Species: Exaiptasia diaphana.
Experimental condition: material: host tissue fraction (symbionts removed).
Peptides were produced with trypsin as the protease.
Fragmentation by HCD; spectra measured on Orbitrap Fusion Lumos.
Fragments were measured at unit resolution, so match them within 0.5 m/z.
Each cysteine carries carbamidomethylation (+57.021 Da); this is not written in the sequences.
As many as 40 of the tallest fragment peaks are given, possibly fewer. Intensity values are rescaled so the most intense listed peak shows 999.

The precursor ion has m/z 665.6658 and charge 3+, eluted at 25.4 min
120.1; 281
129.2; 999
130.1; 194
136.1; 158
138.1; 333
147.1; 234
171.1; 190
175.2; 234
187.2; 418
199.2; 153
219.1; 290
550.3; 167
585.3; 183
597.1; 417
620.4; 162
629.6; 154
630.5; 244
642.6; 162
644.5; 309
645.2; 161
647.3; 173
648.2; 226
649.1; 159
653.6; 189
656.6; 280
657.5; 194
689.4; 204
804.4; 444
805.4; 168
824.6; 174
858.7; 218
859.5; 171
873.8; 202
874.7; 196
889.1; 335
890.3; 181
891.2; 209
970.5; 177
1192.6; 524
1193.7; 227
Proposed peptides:
1. AM[Oxidation]ETLKIPYKDSSNPER	very likely
Formula: C85H139N23O30S
Theoretical neutral mass: 1993.9779 Da
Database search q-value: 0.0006
Taxon: Exaiptasia diaphana
Order taken from the database: A1-M2, T4-K6, P8-K10, S12-E16
Explained peaks: 1192.6 (y10), 804.4 (y7), 597.1 (y10 2+), 889.1 (y15 2+), 644.5 (y11-H2O 2+), 219.1 (b2), 175.2 (y1), 1193.7 (y10 isotope), 689.4 (y6), 653.6 (y11 2+), 585.3 (y5-NH3), 824.6 (y14 2+), 805.4 (y7 isotope), 550.3 (y14 3+), 136.1 (immonium Y)